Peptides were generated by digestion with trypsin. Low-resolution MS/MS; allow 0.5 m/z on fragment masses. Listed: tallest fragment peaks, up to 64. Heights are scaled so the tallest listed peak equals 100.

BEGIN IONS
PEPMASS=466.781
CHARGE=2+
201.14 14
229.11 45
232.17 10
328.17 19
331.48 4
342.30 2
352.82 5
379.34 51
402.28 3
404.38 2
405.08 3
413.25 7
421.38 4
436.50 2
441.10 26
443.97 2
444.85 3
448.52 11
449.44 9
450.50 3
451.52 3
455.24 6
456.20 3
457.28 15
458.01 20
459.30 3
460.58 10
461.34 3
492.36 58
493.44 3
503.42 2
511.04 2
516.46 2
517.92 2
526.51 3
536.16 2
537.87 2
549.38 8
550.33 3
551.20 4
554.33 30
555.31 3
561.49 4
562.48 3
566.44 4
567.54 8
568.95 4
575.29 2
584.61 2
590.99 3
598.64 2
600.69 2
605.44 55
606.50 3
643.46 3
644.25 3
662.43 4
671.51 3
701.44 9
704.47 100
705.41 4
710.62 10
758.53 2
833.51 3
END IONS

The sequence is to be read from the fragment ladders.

The precursor has m/z 466.781 and charge 2+, which gives a neutral mass of 931.547 Da.

y ions read from the C-terminal end; the starting point is water plus a proton (19.018):
y2 232.17: +213.15 = possibly G + R, or N + V
y3 379.34: +147.17 = F
y4 492.36: +113.02 = L/I
y5 605.44: +113.08 = L/I
y6 704.47: +99.03 = V
y7 833.51: +129.04 = E
Last y -> MH+ (whole peptide): 99.04 = V

b ladder (N-terminus first), start = proton (1.007):
b2 229.11: +228.10 = possibly D + L/I, or E + V, or M + P, or N + N
b3 328.17: +99.06 = V
b5 554.33: +226.16 = possibly E + P, or L/I + L/I
b6 701.44: +147.11 = F
b7 758.53: +57.09 = G
Final b -> MH+ less water: 156.01 = R

The peptide VEVLIFGR is the match, with a theoretical mass of 931.549 Da. These steps cannot tell L from I.

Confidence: near certain
Fragment assignments: 704.47 -> y6; 492.36 -> y4; 605.44 -> y5; 379.34 -> y3; 229.11 -> b2; 554.33 -> b5; 458.01 -> p-H2O 2+; 328.17 -> b3; 201.14 -> a2; 232.17 -> y2; 701.44 -> b6; 413.25 -> a4; 705.41 -> y6 13C; 493.44 -> y4 13C; 606.50 -> y5 13C; 833.51 -> y7; 555.31 -> b5 13C; 758.53 -> b7